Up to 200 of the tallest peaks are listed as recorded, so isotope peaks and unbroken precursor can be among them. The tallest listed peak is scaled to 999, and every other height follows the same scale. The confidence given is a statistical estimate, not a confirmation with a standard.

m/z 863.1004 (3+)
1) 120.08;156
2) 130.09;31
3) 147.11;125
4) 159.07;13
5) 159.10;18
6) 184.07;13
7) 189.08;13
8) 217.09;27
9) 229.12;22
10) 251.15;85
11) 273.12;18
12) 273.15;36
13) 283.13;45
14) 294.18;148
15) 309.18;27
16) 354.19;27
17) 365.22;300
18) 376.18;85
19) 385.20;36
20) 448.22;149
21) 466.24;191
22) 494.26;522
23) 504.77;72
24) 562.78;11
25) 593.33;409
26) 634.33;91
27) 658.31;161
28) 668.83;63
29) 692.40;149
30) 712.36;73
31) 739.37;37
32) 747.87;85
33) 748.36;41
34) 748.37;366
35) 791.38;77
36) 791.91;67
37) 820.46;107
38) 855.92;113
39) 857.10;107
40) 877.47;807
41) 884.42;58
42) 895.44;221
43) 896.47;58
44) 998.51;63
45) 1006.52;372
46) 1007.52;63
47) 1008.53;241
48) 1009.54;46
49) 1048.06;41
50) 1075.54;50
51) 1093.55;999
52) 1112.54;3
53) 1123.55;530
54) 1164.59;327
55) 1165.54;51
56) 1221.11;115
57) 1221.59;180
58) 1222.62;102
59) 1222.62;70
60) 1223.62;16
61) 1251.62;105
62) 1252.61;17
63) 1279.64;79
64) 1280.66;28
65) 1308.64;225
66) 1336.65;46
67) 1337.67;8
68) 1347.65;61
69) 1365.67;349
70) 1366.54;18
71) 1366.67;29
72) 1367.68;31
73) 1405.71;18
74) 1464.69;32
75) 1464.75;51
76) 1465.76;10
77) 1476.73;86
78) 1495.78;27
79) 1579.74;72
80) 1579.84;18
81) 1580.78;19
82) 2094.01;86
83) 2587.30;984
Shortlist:
  LHGGTPANFLDVGGSASEGQVVEAFK: confident
Mods: none
Chemical formula: C114H175N31O38
Theoretical neutral mass: 2586.2714 Da
Bond coverage: 21 of 25
Interpreted peaks: Imm-F at 120.08 | y1-NH3 at 130.09 | y1 at 147.11 | int(LD) at 229.12 | b2 at 251.15 | int(GGSA) at 273.12 | y2 at 294.18 | y3 at 365.22 | int(FLD) at 376.18 | b9++ at 448.22 | b5 at 466.24 | y4 at 494.26 | b10++ at 504.77 | y5 at 593.33 | b7 at 634.33 | b14++ at 668.83 | y6 at 692.40 | b15++ at 712.36 | b16-NH3++ at 739.37 | b16++ at 747.87 | b8 at 748.37 | b17++ at 791.38 | y7 at 820.46 | b18++ at 855.92 | precursor-H2O+++ at 857.10 | y8 at 877.47 | b19++ at 884.42 | b9 at 895.44 | y9 at 1006.52 | y9 isotope at 1007.52 | b10 at 1008.53 | b10 isotope at 1009.54 | y10-H2O at 1075.54 | y10 at 1093.55 | b11 at 1123.55 | y11 at 1164.59 | b25++ at 1221.11 | b12 at 1222.62 | b12 isotope at 1223.62 | y12 at 1251.62 | y12 isotope at 1252.61 | b13 at 1279.64 | y13 at 1308.64 | b14 at 1336.65 | y14-H2O at 1347.65 | y14 at 1365.67 | y14 isotope at 1366.67 | y14 2nd isotope at 1367.68 | b15-H2O at 1405.71 | y15 at 1464.75 | y15 isotope at 1465.76 | b16-H2O at 1476.73 | y16 at 1579.74 | b22 at 2094.01 | precursor at 2587.30

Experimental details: The study asks how abscisic acid signalling through protein phosphorylation changes during after-ripening, when barley seed dormancy is lost. Phosphoproteomes of embryos from barley grains were compared. Recorded for this sample: organism: Hordeum vulgare; material: seed embryo; extract: phosphopeptide enrichment (HAMMOC). Enzyme: trypsin. The instrument was TripleTOF 5600.